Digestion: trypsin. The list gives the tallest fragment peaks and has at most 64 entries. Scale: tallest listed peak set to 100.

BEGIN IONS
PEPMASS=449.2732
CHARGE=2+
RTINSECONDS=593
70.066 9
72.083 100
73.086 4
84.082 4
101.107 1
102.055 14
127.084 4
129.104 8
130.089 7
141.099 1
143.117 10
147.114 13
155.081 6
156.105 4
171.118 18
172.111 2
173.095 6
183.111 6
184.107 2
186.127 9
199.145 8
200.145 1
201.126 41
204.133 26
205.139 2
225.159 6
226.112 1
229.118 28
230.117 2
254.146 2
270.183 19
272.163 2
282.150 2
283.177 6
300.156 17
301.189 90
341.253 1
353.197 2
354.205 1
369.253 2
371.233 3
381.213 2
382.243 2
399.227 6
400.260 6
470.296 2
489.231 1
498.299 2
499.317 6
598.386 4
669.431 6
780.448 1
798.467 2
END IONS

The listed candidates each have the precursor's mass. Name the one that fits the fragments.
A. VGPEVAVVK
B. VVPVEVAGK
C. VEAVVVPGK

C, VEAVVVPGK.

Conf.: near certain
Ions assigned: imm. P = 70.066; imm. V = 72.083; imm. V 13C = 73.086; imm. K-NH3 = 84.082; imm. K = 101.107; imm. E = 102.055; PG-CO internal = 127.084; y1-H2O = 129.104; y1-NH3 = 130.089; y1 = 147.114; PG internal = 155.081; y2-H2O = 186.127; VV internal = 199.145; VV internal 13C = 200.145; a2 = 201.126; y2 = 204.133; y2 13C = 205.139; b2 = 229.118; b2 13C = 230.117; VPG internal = 254.146; AVV internal = 270.183; a3 = 272.163; b3-H2O = 282.150; y3-H2O = 283.177; b3 = 300.156; y3 = 301.189; AVVV internal = 369.253; a4 = 371.233; b4-H2O = 381.213; y4-H2O = 382.243; b4 = 399.227; y4 = 400.260; a5 = 470.296; b5 = 498.299; y5 = 499.317; y6 = 598.386; y7 = 669.431; y8-H2O = 780.448; y8 = 798.467